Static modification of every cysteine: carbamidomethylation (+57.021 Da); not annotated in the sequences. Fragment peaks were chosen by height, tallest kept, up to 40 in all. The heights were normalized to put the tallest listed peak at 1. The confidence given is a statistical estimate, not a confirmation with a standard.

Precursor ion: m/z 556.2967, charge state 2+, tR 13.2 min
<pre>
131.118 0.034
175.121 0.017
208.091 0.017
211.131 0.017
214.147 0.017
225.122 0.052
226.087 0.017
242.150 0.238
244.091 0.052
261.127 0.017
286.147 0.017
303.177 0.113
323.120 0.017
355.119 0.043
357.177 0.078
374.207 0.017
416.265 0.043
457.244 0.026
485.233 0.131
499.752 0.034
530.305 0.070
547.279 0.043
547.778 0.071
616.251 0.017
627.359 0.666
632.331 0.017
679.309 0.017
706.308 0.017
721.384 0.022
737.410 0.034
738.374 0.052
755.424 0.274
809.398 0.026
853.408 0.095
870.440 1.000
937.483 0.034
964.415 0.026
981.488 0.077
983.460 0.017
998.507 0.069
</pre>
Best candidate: LQDQPNIQR
Match probability: 99%
Molecular formula: C46H78N16O16; Intensity explained: 87%; Backbone bonds with an ion: 8 of 8; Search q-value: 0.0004
Peak assignments: 870.440 y7, 627.359 y5, 755.424 y6, 242.150 b2, 485.233 b4, 303.177 y2, 853.408 y7-NH3, 357.177 b3, 981.488 y8-NH3, 547.778 parent-NH3^2, 530.305 y4, 998.507 y8, 244.091 internal-QD, 225.122 b2-NH3, 416.265 y3, 499.752 y8^2, 937.483 b8, 457.244 a4, 175.121 y1, 286.147 y2-NH3, 679.309 b6-NH3

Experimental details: Protease: trypsin. Instrument: TripleTOF 5600.